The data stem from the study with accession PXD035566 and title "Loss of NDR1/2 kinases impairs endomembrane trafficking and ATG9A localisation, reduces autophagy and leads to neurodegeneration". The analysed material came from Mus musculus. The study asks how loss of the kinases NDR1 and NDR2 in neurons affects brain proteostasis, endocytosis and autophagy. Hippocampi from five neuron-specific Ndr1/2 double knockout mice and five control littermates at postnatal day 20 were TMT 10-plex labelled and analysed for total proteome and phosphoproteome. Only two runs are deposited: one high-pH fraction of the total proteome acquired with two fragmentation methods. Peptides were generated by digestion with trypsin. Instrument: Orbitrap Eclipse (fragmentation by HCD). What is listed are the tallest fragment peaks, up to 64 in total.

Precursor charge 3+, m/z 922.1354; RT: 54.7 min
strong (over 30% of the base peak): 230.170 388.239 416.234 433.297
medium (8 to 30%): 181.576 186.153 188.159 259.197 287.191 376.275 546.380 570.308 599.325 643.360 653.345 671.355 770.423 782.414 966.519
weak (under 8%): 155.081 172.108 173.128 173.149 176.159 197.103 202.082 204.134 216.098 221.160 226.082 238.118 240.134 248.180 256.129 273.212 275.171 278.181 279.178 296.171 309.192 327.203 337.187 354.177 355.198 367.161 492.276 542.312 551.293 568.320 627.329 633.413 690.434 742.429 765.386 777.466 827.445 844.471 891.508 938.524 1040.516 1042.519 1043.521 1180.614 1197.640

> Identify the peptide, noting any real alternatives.
[TMT6plex]-GEPGTVGRVDC[Carbamidomethyl]TASGAENSGSLGK[TMT6plex] (prob. 99%)

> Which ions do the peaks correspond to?
internal-PG = 155.08, internal-NS = 202.08, internal-ASG = 216.10, tag ion = 230.17, internal-PGT-H2O = 238.12, internal-PGT = 256.13, a1 = 259.20, b1 = 287.19, internal-PGTV = 355.20, y1 = 376.28, a2 = 388.24, b2 = 416.23, y2 = 433.30, b8 2+ = 492.28, a4 = 542.31, y3 = 546.38, internal-PGTVGR = 568.32, b4 = 570.31, b10 2+ = 599.33, y4 = 633.41, a5 = 643.36, b5-H2O = 653.35, b5 = 671.36, y5 = 690.43, a6 = 742.43, b13 2+ = 765.39, b6 = 770.42, y6 = 777.47, b7 = 827.45, y7 = 891.51, b8-NH3 = 966.52, b10-NH3 = 1180.61, b10 = 1197.64

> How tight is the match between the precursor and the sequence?
The deviation from the calculated m/z of 922.1360 is -0.7 ppm.

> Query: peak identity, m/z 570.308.
At m/z 570.308 the ion is b4, which denotes the first 4 residues (GEPG), charge 1+.

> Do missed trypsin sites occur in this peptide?
The number of missed sites is 1: after R8.